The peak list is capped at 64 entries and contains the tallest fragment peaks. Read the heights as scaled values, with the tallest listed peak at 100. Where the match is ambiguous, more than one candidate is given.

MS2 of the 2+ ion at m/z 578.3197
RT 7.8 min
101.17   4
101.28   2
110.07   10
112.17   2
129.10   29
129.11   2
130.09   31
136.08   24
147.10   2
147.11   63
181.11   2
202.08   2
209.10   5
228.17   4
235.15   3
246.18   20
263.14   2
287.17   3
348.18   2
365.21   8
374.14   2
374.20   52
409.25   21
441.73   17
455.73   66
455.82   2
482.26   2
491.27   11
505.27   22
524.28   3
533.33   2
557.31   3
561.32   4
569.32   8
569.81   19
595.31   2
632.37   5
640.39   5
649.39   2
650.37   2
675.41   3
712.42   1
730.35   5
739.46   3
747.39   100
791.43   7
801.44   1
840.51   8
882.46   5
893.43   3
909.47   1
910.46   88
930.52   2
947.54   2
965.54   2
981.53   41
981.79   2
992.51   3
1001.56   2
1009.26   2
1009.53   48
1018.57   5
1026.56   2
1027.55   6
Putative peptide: HARPVADYVK (confidence 99%)
Modifications: none
Chemical formula: C52H82N16O14
Bond coverage: 8 of 9
Protein match: Uncharacterized protein (C3Y92_01315, A0A4P6HLI5)
Residues: 258-267
Observed mass: 1154.625 Da
Fragment matches:
  147.11 y1
  246.18 y2
  409.25 y3
  524.28 y4
  595.31 y5
  791.43 y7
  947.54 y8
  1018.57 y9
  209.10 b2
  365.21 b3
  632.37 b6
  747.39 b7
  374.20 b7^2
  910.46 b8
  455.73 b8^2
  1009.53 b9
  505.27 b9^2
  129.10 y1-H2O
  130.09 y1-NH3
  228.17 y2-H2O
  348.18 b3-NH3
  893.43 b8-NH3
  992.51 b9-NH3
  181.11 a2
  882.46 a8
  981.53 a9
  569.32 precursor-H2O^2
  569.81 precursor-NH3^2
  235.15 internal-YV-CO
  263.14 internal-YV
  110.07 imm. H
  129.11 imm. R
  136.08 imm. Y

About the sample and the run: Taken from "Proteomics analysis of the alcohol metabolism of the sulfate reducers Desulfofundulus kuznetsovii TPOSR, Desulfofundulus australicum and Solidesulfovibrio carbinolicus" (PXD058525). Recorded for this sample: material: cells; genotype: wild type; treatment: electron donor: ethanol; dose: 20 mM; medium: sulfate basal medium with cobalt and vitamin B12; time: mid-exponential phase. The digestion used trypsin. Instrument = Orbitrap Exploris 480; fragmentation = HCD.